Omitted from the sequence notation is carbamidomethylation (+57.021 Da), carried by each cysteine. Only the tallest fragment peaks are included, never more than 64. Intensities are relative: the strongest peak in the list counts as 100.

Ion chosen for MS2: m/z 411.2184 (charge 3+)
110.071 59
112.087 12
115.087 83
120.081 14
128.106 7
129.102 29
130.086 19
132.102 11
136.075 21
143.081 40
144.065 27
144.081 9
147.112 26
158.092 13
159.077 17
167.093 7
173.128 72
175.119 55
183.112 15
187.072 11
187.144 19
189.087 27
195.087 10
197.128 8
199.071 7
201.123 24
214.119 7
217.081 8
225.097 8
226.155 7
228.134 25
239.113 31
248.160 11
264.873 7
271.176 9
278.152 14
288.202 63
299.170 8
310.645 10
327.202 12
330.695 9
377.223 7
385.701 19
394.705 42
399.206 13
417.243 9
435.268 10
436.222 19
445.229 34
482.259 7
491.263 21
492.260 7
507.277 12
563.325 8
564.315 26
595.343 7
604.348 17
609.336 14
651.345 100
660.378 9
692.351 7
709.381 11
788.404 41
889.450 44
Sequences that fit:
* AATVTHSFEIR (almost certain, 99%)
Molecular formula: C54H86N16O17 | Cleavages seen: 8 of 10 | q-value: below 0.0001 | Precursor neutral mass: 1230.633 Da | Order not fixed by the main ion series: T3-V4
Identified fragments: immonium H (110.071), immonium R-NH3 (112.087), a2+ (115.087), immonium F (120.081), b2+ (143.081), y1-NH3+ (158.092), int. TV-CO (173.128), y1+ (175.119), int. TV-H2O (183.112), int. TV (201.123), int. HS (225.097), int. TH (239.113), y2-NH3+ (271.176), y2+ (288.202), y6-H2O++ (385.701), y6++ (394.705), y3+ (417.243), y7-H2O++ (436.222), y7++ (445.229), y4+ (564.315), y5+ (651.345), y6+ (788.404), y7+ (889.450)

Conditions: Proteolysis was carried out with trypsin. Recorded with HCD fragmentation (instrument: Q Exactive).